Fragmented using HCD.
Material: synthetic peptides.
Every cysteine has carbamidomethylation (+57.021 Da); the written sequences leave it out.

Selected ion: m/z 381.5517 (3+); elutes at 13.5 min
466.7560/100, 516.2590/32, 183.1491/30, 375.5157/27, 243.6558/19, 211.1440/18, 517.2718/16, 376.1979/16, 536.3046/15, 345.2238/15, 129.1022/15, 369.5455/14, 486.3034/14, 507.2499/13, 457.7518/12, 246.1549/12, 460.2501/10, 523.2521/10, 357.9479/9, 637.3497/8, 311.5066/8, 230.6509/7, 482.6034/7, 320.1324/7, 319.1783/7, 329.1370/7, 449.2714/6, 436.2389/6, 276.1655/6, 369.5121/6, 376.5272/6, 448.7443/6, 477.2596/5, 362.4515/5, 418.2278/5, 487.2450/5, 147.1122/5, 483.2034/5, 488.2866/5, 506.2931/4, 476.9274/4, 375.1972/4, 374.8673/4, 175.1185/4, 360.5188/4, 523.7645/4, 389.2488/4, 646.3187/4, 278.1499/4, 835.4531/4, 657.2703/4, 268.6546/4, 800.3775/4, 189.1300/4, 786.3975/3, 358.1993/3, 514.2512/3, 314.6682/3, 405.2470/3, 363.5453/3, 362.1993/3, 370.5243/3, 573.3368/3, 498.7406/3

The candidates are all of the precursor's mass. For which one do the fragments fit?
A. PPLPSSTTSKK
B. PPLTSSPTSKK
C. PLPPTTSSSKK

Select C (PLPPTTSSSKK). The b and y ion matches total 4 for A, 3 for B and 12 for C.

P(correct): 0.99
Identified fragments:
ion	m/z
y1-H2O	129.1022
y1	147.1122
a2	183.1491
b2	211.1440
y5(2+)	268.6546
y9(3+)	311.5066
y6(2+)	319.1783
b4	405.2470
y8(2+)	418.2278
y4	449.2714
y9-H2O(2+)	457.7518
y9(2+)	466.7560
b5-H2O	488.2866
b5	506.2931
y5	536.3046
y6	637.3497
y8	835.4531
Probably mixed in: LKEQEGDVAR, charge 3, m/z 382.20; its peaks: y1 175.1185, y2 246.1549, y3 345.2238, y4 460.2501, y5 517.2718, b7 800.3775